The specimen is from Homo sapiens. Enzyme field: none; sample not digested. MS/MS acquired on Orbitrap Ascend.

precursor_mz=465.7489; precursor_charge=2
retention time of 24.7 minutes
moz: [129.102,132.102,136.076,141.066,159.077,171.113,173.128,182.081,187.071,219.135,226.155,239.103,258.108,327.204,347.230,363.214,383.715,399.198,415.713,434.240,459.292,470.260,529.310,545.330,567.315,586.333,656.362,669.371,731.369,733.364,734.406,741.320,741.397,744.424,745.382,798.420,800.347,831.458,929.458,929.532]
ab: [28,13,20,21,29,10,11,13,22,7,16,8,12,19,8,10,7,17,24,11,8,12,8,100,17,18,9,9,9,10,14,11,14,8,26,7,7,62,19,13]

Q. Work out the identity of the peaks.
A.
y(1): 132.102
y(2): 219.135
y(3): 347.230
y(5): 545.330
y(7): 744.424
b(2): 187.071
b(3): 258.108
y(6)-NH3: 656.362
a(2): 159.077
int(PTK): 327.204

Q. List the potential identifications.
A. GEAQPTKSL
Certainty: secure, 99%
Close rivals: -

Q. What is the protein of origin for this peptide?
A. Interleukin-7 (IL7, P13232), residues 130 to 138.

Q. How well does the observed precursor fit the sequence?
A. A theoretical m/z of 465.7482 puts the error at +1.5 ppm.

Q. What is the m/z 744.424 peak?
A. At m/z 744.424 the ion is y(7), which denotes the last 7 residues (AQPTKSL), charge 1+.

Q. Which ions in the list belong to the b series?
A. b2 and b3.